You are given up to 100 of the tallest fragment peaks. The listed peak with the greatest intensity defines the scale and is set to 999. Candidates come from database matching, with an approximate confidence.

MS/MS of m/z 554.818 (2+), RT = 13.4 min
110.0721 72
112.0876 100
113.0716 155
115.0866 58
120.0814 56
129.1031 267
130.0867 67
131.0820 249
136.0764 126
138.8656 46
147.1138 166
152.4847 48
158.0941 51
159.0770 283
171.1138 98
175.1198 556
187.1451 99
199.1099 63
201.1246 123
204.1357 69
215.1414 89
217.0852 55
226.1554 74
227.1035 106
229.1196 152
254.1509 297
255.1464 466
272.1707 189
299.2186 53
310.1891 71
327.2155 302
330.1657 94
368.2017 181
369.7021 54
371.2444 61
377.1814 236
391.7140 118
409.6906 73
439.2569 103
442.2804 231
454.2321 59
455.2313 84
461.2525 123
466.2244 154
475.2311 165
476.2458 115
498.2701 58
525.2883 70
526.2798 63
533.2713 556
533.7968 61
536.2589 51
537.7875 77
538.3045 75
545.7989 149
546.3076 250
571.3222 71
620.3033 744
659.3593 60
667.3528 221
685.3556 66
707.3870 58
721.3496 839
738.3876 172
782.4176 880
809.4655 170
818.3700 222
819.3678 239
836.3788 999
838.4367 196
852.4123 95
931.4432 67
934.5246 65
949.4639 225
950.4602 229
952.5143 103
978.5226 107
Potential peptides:
1. LGRPNEAVPR	0.99
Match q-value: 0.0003
Source protein: 6-phosphogluconolactonase (pgl, A0A4P6I4P0)
Position in protein: 127-136
Neutral mass: 1107.621 Da
Termini: one end was not made by the enzyme
Stretches of unproven order: none
Peak labels: 112.0876 = R-NH3 immonium, 158.0941 = y(1)-NH3, 171.1138 = b(2), 175.1198 = y(1), 255.1464 = y(2)-NH3, 272.1707 = y(2), 299.2186 = a(3), 310.1891 = b(3)-NH3, 327.2155 = b(3), 369.7021 = b(7)(2+), 371.2444 = y(3), 391.7140 = y(7)(2+), 442.2804 = y(4), 461.2525 = y(8)-NH3(2+), 498.2701 = y(9)(2+), 538.3045 = b(5), 545.7989 = precursor-H2O(2+), 546.3076 = precursor-NH3(2+), 571.3222 = y(5), 667.3528 = b(6), 685.3556 = y(6), 721.3496 = b(7)-NH3, 738.3876 = b(7), 782.4176 = y(7), 934.5246 = b(9), 978.5226 = y(9)-NH3

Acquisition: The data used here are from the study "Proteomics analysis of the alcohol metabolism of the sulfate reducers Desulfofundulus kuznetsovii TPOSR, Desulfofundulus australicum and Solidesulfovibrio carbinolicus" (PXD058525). Conditions of this sample: material: cells; genotype: wild type; treatment: electron donor: methanol; dose: 20 mM; medium: sulfate basal medium with cobalt and vitamin B12; time: mid-exponential phase. Digestion protease: trypsin. Peptides were fragmented with HCD and the spectra were recorded on Orbitrap Exploris 480.